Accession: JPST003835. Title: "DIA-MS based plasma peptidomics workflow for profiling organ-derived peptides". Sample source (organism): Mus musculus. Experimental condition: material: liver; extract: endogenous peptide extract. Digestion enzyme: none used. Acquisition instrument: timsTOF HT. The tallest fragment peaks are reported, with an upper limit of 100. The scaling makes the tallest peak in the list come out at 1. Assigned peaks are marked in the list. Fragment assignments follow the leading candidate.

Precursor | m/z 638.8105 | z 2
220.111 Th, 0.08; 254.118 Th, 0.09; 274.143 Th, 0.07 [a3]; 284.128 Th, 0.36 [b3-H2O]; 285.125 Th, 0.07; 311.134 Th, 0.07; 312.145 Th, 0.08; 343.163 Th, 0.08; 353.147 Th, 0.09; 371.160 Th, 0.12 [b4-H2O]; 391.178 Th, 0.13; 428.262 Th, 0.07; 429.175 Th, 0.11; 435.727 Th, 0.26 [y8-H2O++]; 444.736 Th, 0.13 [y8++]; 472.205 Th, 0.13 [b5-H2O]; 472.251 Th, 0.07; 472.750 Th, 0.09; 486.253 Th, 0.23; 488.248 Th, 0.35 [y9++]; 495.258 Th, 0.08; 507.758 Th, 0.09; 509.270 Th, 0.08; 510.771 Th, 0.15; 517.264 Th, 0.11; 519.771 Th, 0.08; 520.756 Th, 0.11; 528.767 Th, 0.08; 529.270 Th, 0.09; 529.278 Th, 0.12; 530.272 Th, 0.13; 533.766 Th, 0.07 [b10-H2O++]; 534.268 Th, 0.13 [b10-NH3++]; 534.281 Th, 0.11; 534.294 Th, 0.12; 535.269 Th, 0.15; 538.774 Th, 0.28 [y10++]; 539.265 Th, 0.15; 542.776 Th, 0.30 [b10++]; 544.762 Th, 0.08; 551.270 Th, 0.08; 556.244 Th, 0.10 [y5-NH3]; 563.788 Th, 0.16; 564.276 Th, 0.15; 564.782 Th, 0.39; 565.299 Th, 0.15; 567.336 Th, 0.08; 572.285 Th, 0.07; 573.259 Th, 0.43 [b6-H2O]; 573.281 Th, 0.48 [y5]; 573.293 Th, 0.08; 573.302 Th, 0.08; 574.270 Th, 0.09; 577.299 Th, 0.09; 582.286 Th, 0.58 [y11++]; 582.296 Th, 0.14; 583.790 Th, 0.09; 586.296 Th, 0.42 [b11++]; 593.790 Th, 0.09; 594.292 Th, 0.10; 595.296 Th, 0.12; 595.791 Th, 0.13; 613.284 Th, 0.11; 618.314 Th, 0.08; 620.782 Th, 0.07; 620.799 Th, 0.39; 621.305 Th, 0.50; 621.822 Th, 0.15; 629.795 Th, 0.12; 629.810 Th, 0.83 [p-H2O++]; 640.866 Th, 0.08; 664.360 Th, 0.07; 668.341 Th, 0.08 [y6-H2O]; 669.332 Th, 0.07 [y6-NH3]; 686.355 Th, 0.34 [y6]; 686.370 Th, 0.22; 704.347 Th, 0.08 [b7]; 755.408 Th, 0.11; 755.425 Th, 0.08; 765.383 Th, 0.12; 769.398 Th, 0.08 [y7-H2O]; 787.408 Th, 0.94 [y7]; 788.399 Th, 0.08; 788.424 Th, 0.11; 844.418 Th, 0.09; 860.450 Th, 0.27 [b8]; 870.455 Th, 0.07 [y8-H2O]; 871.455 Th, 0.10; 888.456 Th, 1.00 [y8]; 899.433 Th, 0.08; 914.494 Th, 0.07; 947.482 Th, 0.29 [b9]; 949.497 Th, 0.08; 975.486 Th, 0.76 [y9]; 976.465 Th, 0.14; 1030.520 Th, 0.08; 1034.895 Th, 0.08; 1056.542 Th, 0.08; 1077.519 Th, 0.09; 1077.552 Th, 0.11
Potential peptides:
* (+42.01)-ASTSTTIRSHSS [99%]
Monoisotopic mass: 1275.6055 Da; Explained intensity: 52%; Backbone bonds with an ion: 11 of 11; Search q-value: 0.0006; Precursor neutral mass: 1275.606 Da; Residues the ladder does not order: none